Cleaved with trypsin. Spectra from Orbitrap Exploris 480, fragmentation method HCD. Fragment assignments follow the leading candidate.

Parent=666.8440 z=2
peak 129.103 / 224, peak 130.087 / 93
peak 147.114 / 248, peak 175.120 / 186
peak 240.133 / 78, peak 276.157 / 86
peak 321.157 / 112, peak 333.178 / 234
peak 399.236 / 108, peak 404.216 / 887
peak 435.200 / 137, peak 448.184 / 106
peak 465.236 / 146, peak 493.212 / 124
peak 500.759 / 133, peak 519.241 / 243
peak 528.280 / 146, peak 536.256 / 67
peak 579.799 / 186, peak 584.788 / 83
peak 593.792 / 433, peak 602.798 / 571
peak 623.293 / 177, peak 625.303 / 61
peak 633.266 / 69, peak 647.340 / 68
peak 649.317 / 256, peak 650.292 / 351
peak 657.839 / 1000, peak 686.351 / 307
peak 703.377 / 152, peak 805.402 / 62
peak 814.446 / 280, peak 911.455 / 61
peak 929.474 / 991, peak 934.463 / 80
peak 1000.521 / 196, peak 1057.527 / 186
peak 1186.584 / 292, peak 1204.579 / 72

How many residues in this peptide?
A total of 12 residues.

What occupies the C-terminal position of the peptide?
Lysine (K)

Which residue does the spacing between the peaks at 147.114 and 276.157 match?
The peaks are 129.043 apart, matching glutamate (E) with residue mass 129.043.

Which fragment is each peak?
147.114: y1 | 276.157: y2 | 333.178: y3 | 404.216: y4 | 519.241: y5 | 647.340: y6 | 805.402: y8 | 934.463: y9 | 399.236: b3 | 528.280: b4 | 686.351: b6 | 814.446: b7 | 929.474: b8 | 465.236: b8(2+) | 1000.521: b9 | 500.759: b9(2+) | 1057.527: b10 | 1186.584: b11 | 593.792: b11(2+) | 129.103: y1-18 | 130.087: y1-17 | 911.455: b8-18 | 584.788: b11-18(2+) | 657.839: parent-18(2+)

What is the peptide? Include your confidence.
RLEESAKDAGEK, probability 99%